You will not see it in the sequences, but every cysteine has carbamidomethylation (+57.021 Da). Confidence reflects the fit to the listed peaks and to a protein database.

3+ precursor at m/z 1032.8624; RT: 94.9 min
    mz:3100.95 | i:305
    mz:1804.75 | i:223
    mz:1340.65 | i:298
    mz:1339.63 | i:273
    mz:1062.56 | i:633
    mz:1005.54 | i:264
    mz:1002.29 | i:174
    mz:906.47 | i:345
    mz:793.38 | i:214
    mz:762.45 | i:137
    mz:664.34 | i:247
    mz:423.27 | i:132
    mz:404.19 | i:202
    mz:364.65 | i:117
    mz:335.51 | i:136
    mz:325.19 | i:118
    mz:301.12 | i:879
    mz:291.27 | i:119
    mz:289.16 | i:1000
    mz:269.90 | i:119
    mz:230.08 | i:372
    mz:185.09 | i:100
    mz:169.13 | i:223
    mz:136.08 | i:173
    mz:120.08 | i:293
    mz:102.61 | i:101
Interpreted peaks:
imm. F 120.08
imm. Y 136.08
b2 230.08
y3 289.16
b3 301.12
y4 404.19
y6 664.34
y7 793.38
y8 906.47
y9 1005.54
y10 1062.56
Candidate: NDALQTLVTTGPVFNSVNYGVLEFLDGGR
Confidence: 0.90
Modified residues: none | Elemental formula: C138H214N36O45 | Intensity explained: 64% | Bonds covered: 9 of 28 | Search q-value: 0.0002 | Protein: SH3b domain-containing protein (HMPREF9195_01378, A0AA87NLI9) | Position in protein: 316-344 | Measured neutral mass: 3095.565 Da

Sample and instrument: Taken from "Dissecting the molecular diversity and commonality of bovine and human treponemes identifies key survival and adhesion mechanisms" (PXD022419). The sample: material: cell pellet. Enzymatic digestion was performed using trypsin. Instrument for these spectra: Q Exactive.